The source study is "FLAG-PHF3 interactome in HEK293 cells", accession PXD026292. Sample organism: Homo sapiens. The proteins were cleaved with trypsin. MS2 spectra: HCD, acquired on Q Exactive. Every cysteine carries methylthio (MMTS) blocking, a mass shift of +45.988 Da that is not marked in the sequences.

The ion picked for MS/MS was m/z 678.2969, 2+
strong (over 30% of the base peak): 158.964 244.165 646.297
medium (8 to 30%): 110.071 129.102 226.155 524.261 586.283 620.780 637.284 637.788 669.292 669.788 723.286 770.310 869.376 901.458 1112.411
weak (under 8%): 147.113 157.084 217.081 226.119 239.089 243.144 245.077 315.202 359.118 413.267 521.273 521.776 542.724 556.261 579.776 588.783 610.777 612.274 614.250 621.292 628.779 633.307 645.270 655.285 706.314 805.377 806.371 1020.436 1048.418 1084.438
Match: DENKVDGM[Oxidation]NAPK + a sodium ion in place of a proton (+21.982 Da) (site open)
Match confidence: strong, 90%
Competing matches: none close
Protein match: Eukaryotic translation initiation factor 4B (EIF4B, P23588) | Position in protein: 526-537 | Species: Homo sapiens | Neutral mass: 1354.579 Da
Assignments: y1-H2O (129.102) | y1 (147.113) | a2 (217.081) | y2-H2O (226.155) | y2 (244.165) | b2 (245.077) | y3 (315.202) | b3 (359.118) | y10-CH4SO++ (524.261) | y10++ (556.261) | b5 (586.283) | y11-CH4SO++ (588.783) | y11-NH3++ (612.274) | y11++ (620.780) | y6 (633.307) | precursor-CH4SO++ (646.297) | precursor-H2O++ (669.292) | precursor-NH3++ (669.788) | y7-CH4SO (706.314) | b6 (723.286) | y7 (770.310) | y8-CH4SO (805.377) | y8 (869.376) | a10 (1084.438) | b10 (1112.411)